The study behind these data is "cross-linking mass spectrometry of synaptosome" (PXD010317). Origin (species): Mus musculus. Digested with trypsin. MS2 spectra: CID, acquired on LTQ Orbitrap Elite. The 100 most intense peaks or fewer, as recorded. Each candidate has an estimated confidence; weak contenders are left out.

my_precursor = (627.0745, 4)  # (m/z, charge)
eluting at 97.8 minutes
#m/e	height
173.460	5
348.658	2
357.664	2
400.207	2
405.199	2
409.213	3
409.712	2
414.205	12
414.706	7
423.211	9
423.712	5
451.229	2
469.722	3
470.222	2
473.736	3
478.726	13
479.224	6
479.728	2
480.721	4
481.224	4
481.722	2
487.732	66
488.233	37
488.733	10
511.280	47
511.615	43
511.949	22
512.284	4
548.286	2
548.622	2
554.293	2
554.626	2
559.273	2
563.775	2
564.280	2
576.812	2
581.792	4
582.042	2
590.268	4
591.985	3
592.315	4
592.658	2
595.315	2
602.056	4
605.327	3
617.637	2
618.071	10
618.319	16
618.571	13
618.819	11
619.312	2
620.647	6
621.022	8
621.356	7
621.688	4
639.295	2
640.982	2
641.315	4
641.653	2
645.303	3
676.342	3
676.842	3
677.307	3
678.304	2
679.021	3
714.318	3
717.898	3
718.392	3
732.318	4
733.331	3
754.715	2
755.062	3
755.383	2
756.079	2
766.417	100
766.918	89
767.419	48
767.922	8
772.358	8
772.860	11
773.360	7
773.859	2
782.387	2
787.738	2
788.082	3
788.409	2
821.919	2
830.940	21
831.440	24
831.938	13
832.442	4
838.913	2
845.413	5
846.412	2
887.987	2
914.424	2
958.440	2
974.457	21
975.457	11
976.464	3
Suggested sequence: RQESGSSLEPPSGLALEDGAHVLR
Confidence: 90%
Mods: none | Formula: C105H173N33O38 | Monoisotopic mass: 2504.2619 Da | Error: +2.8 ppm | Matched intensity: 71% | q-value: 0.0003 | Protein: Trafficking protein particle complex subunit 10 (Trappc10, Q3TLI0) | Organism: Mus musculus | Residues the ladder does not order: R1-S6, P11-R24
Matched peaks: 717.898 y14^2 | 766.417 y15^2 | 511.280 y15^3 | 830.940 y16^2 | 554.293 y16^3 | 591.985 y17^3 | 645.303 b6 | 845.413 b8 | 423.211 b8^2 | 974.457 b9 | 487.732 b9^2 | 714.318 b7-H2O | 357.664 b7-H2O^2 | 478.726 b9-H2O^2 | 423.712 b8^2 M+1 | 479.224 b9-H2O^2 M+1 | 479.728 b9-H2O^2 M+2 | 488.233 b9^2 M+1 | 488.733 b9^2 M+2 | 511.615 y15^3 M+1 | 511.949 y15^3 M+2 | 512.284 y15^3 M+3 | 554.626 y16^3 M+1 | 592.315 y17^3 M+1 | 766.918 y15^2 M+1 | 767.419 y15^2 M+2 | 767.922 y15^2 M+3 | 831.440 y16^2 M+1 | 831.938 y16^2 M+2 | 832.442 y16^2 M+3 | 846.412 b8 M+1 | 975.457 b9 M+1 | 976.464 b9 M+2